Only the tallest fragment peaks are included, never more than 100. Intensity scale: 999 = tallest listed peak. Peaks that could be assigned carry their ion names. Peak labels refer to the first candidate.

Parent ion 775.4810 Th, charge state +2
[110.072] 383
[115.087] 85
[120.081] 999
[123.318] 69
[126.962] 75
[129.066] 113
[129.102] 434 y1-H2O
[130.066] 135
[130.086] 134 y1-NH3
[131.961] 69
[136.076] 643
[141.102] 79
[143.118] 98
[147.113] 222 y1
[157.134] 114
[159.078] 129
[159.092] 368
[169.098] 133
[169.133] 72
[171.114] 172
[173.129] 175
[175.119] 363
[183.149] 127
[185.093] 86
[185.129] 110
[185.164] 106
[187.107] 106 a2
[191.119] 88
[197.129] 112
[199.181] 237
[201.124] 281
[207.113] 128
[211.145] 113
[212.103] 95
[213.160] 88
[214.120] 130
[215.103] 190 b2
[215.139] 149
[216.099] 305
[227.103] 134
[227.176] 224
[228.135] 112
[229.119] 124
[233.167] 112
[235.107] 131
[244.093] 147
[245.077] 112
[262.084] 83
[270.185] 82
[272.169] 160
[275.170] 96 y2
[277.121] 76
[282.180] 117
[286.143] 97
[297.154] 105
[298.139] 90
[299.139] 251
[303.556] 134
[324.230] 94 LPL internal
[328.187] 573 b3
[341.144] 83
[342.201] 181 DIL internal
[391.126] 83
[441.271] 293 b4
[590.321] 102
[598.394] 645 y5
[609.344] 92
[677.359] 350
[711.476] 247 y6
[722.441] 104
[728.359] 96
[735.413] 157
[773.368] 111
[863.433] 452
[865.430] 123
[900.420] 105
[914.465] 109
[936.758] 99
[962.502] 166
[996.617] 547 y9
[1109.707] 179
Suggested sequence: VDILLGEVLPLLQK - near certain
Molecular formula: C73H128N16O20
Theoretical neutral mass: 1548.9491 Da
Intensity explained: 25%
Backbone bonds with an ion: 8 of 13
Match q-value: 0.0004
Protein match: Acyl-coenzyme A oxidase (ACOX2, A0AAA9TCA5)
Location: 299-312
Organism: Bos taurus
Measured neutral mass: 1548.947 Da

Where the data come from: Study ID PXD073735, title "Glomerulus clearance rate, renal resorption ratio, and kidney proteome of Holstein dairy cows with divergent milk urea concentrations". The sample material stems from Bos taurus. Conditions of this sample: strain: German Holstein; material: kidney cortex and medulla; medium: total mixed ration, 15% crude protein. The sample was digested using trypsin. Run on Q Exactive HF.